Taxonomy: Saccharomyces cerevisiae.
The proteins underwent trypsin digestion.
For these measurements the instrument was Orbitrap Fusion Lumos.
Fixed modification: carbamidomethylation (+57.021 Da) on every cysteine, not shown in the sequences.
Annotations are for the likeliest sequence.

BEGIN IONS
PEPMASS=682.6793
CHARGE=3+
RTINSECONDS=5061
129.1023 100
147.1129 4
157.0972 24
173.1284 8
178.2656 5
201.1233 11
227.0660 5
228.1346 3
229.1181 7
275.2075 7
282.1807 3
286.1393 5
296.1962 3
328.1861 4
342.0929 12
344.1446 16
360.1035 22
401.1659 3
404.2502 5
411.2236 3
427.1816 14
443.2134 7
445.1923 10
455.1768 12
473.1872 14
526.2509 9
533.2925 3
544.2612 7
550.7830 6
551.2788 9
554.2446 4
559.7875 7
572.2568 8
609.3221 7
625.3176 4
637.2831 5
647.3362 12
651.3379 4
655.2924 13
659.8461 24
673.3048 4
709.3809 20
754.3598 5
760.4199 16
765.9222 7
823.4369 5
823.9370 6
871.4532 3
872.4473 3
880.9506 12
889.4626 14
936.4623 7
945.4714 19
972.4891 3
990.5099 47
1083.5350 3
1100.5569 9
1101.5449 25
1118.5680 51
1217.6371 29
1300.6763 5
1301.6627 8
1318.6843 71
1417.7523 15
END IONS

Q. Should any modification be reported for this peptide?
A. No modifications to list.

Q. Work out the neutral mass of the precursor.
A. Taking the proton mass 1.00728 off the m/z and then multiplying by 3 gives 2045.016 Da.

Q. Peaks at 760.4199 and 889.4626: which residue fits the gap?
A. A residue mass of 129.0426, that of glutamate (E), matches the observed gap of 129.0427.

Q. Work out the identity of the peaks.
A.
a2	129.1023
y1	147.1129
b2	157.0972
int. VT-CO	173.1284
int. VT	201.1233
int. VQ	228.1346
int. VE	229.1181
y2	275.2075
b3	286.1393
int. DLV	328.1861
int. EDD-H2O	342.0929
int. VED	344.1446
int. EDD	360.1035
b4	401.1659
y3	404.2502
int. DDLV	443.2134
int. EDDL	473.1872
y4	533.2925
y9-H2O 2+	550.7830
y9-NH3 2+	551.2788
y9 2+	559.7875
y10 2+	609.3221
y5	647.3362
y11-NH3 2+	651.3379
y11 2+	659.8461
y12 2+	709.3809
y6	760.4199
y13 2+	765.9222
y14 2+	823.4369
y14 2+ isotope	823.9370
y7-H2O	871.4532
y15 2+	880.9506
y7	889.4626
y16-H2O 2+	936.4623
y16 2+	945.4714
y8	990.5099
y9-H2O	1100.5569
y9-NH3	1101.5449
y9	1118.5680
y10	1217.6371
y11-H2O	1300.6763
y11-NH3	1301.6627
y11	1318.6843
y12	1417.7523

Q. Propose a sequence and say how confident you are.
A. GVEDDLVTVQTELNEEKK
Confidence: almost certain, 99%

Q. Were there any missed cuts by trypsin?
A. The missed-cleavage count is 1, with no cut after K17.

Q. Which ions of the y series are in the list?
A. y1, y2, y3, y4, y5, y6, y7, y8, y9, y10, y11, y12, y13, y14, y15 and y16.

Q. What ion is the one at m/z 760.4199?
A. The ion y6 accounts for m/z 760.4199: the last 6 residues (LNEEKK), charge 1+.